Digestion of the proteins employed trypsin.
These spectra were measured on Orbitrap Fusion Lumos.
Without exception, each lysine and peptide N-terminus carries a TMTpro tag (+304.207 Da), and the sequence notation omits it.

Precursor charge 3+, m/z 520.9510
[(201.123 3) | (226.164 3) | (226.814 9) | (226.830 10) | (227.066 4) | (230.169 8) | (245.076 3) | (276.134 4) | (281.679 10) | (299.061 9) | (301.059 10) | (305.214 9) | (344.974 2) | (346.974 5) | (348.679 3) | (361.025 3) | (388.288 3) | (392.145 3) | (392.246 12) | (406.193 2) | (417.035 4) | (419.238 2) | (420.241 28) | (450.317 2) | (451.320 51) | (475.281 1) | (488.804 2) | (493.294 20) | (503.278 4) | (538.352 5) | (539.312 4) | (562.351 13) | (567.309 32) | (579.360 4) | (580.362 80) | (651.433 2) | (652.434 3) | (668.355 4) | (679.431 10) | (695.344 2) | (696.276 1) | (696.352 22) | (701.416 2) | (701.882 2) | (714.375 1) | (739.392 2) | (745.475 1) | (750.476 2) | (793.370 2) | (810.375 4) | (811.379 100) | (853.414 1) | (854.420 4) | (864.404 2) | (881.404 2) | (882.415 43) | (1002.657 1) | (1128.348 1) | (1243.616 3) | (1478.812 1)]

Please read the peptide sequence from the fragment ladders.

A precursor at m/z 520.9510 with charge 3+ means a neutral mass of 1559.831 Da.

We read the y series from the C-terminus, starting from water plus a proton (19.018):
y1 451.320: +432.302 = K(+304.21)
y2 580.362: +129.042 = E
y3 679.431: +99.069 = V
Gap between the last y ion and the whole peptide (MH+): 881.41 = a gap that this step does not resolve

Beginning at a proton (1.007), read the b ions from the N-terminus:
b1 420.241: +419.234 = D with the terminal +304.21
b2 567.309: +147.068 = F
b3 696.352: +129.043 = E
b4 811.379: +115.027 = D
b5 882.415: +71.036 = A
Remainder from the last b ion to MH+ minus water: 660.41 = a gap that this step does not resolve

The peptide that matches is DFEDAVEK, with a calculated mass of 1559.833 Da.

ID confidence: near certain, 99%
Peak labels: y1++ = 226.164, internal ED-H2O = 227.066, internal ED = 245.076, y2-H2O++ = 281.679, intact tag = 305.214, internal FED = 392.145, a1+ = 392.246, b1+ = 420.241, y1+ = 451.320, a2+ = 539.312, y2-H2O+ = 562.351, b2+ = 567.309, y2+ = 580.362, a3+ = 668.355, y3+ = 679.431, b3+ = 696.352, b4-H2O+ = 793.370, b4+ = 811.379, a5+ = 854.420, b5-H2O+ = 864.404, b5+ = 882.415